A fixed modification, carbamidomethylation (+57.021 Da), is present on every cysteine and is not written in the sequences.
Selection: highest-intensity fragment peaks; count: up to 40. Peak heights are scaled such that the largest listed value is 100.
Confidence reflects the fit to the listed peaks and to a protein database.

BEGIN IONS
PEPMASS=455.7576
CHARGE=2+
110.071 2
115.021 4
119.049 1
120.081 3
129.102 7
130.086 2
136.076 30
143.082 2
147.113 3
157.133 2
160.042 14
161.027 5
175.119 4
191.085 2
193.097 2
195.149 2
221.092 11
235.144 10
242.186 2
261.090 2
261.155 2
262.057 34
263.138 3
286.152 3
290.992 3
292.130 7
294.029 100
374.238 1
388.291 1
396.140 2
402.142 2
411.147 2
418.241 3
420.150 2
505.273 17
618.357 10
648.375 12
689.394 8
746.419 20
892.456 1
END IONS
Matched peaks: 147.113 y1 +K, 388.291 y3 +LK, 648.375 y5 +ME, 263.138 b2 +YV, 129.102 y1-H2O, 130.086 y1-NH3, 235.144 a2, 136.076 Y immonium
Best hit: YVMELKK
Match confidence: highly likely
Elemental formula: C42H71N9O11S | Monoisotopic mass: 909.4994 Da | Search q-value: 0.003 | Precursor neutral mass: 909.501 Da | Residues the ladder does not order: Y1-V2, M3-E4, L5-K6

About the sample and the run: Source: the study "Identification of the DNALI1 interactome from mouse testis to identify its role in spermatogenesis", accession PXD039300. The sample derives from Mus musculus. Recorded for this sample: material: testis; genotype: wild type; treatment: anti-DNALI1 immunoprecipitation; extract: anti-DNALI1 immunoprecipitate; method: Orbitrap Fusion HCD DDA. Cleaved with trypsin. Processing: isotope clusters collapsed and converted to charge 1; other peaks left as measured.